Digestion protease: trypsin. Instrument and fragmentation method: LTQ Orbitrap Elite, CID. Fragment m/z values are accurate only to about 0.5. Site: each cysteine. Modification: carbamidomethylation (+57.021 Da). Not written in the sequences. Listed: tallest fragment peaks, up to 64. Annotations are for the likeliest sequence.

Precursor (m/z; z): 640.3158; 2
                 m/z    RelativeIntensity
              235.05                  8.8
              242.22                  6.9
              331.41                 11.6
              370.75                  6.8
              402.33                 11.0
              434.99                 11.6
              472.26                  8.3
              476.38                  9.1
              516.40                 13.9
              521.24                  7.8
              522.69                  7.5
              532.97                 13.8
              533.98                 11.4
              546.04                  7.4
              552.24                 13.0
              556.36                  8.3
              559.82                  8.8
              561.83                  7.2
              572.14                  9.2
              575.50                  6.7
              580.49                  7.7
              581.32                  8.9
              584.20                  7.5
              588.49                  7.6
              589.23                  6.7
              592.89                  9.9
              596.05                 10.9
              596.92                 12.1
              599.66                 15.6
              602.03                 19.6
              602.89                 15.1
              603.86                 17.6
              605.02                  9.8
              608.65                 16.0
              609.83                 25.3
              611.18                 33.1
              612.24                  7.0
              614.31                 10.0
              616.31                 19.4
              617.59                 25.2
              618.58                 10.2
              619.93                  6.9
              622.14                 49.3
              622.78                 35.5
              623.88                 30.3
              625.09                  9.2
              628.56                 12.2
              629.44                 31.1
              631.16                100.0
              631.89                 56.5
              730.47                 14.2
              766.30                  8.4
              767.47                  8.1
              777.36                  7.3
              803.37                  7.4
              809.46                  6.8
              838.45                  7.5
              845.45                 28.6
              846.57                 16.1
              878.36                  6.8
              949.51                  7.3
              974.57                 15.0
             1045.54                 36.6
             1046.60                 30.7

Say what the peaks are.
{"331.41": "y3 +AIK", "402.33": "y4 +A", "516.40": "y5 +N", "629.44": "y6 +I", "730.47": "y7 +T", "845.45": "y8 +D", "974.57": "y9 +E", "1045.54": "y10 +A", "596.92": "y11++ +M(ox)", "235.05": "b2 +SM(ox)", "878.36": "b8", "949.51": "b9 +A", "242.22": "y2-H2O", "631.16": "precursor-H2O++", "846.57": "y8 isotope", "1046.60": "y10 isotope"}

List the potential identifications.
SM(ox)AEDTINAAIK (confidence 99%)

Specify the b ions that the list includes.
b2, b8 and b9.